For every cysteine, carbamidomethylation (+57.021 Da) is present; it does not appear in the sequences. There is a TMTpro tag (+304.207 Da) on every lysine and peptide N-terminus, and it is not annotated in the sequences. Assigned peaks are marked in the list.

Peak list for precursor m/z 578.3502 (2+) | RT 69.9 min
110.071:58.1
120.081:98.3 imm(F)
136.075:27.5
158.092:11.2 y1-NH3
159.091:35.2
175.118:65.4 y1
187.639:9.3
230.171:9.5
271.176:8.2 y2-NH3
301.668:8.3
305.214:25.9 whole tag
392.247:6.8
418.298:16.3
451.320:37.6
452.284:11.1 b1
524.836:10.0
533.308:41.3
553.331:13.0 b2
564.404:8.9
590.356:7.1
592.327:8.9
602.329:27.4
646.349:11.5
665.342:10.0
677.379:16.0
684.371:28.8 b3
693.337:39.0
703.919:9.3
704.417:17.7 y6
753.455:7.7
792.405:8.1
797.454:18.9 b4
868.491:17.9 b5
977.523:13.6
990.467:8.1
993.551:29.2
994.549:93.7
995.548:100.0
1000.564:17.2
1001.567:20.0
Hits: {"FTMLALR": "confident"}
Molecular formula: C47[13C]7H91N11[15N]2O12S | Precursor mass error: +4.5 ppm | Explained intensity: 31% | Cleavages seen: 6 of 6 | Protein match: Cytochrome P450 2S1 (CYP2S1, Q96SQ9) | Taxon: Homo sapiens | Precursor neutral mass: 1154.686 Da | Stretches of unproven order: none

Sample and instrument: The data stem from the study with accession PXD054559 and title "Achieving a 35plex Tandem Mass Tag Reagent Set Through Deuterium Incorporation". The sample analysed here came from Homo sapiens. Experimental condition: material: cells. The protease used was trypsin. Ion dissociation was performed by HCD.